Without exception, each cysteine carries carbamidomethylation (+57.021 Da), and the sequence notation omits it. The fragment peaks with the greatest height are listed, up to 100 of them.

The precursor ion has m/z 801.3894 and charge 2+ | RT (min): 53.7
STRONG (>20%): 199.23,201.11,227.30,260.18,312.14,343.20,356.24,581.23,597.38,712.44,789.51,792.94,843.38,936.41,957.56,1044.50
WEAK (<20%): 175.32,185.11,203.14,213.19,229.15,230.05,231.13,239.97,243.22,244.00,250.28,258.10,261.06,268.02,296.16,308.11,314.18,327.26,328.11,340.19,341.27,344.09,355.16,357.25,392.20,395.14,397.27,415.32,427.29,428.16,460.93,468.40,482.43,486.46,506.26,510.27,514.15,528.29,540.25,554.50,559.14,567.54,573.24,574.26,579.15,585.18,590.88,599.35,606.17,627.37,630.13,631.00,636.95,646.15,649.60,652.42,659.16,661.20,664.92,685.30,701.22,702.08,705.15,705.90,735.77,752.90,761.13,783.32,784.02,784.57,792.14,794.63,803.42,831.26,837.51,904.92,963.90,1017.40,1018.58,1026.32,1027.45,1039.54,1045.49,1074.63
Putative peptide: LIETTSNMN(deam)SSYIK [0.99]
Mods: deamidation on N9
Monoisotopic mass: 1600.7654 Da
Precursor error: -0.7 ppm
Intensity explained: 36%
Bonds covered: 9 of 13
From protein: Transcriptional regulator ATRX (Atrx, Q61687)
Position in protein: 360-373
Taxon: Mus musculus
Residues whose order the peaks leave open: S11-Y12, I13-K14
Annotated peaks: y2 (260.18), y4 (510.27), y5 (597.38), y6 (712.44), y7 (843.38), y8 (957.56), y9 (1044.50), b2 (227.30), b3 (356.24), y2-17 (243.22), b5-18 (540.25), b6-18 (627.37), b10-18 (1074.63), a2 (199.23), a3 (328.11), y9 iso1 (1045.49)

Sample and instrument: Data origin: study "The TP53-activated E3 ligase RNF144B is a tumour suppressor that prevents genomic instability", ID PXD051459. Taxon: Mus musculus. Protease used: trypsin. Fragment spectra were generated by HCD and measured on Orbitrap Eclipse. Fragment m/z values are accurate only to about 0.5.